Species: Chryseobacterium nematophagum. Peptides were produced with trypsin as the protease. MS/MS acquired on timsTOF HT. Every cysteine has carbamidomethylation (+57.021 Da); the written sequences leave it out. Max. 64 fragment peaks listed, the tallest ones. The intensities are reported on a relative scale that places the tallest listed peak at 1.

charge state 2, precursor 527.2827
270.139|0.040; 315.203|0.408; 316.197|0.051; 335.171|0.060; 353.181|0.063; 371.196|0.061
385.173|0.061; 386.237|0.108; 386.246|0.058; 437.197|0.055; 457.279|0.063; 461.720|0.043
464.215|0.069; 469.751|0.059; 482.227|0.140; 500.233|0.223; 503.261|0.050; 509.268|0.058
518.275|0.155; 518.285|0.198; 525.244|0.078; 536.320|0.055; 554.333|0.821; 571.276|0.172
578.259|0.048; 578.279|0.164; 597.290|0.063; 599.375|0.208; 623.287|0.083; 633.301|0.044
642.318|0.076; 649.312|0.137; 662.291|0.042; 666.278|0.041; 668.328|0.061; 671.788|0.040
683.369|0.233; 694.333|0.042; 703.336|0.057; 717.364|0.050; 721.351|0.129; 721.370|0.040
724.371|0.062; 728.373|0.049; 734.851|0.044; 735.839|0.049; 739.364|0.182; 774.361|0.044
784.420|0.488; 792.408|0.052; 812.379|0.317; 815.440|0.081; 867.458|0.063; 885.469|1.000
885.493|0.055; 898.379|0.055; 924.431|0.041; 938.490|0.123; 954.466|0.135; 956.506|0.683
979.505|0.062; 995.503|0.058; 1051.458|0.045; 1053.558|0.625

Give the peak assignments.
y3 +PAK 315.203; y4 +A 386.237; y5 +A 457.279; y6 +P 554.333; y7 +E 683.369; y8 +T 784.420; y9 +T 885.469; y10 +A 956.506; b4 371.196; b5 +E 500.233; b6 +P 597.290; b7 +A 668.328; b8 +A 739.364; y9-18 867.458; y10-18 938.490; y10-18^2 469.751; b4-18 353.181; b5-18 482.227; b8-18 721.351; parent-18^2 518.275; parent 1053.558

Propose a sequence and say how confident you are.
PATTEPAAPAK (confidence 0.99)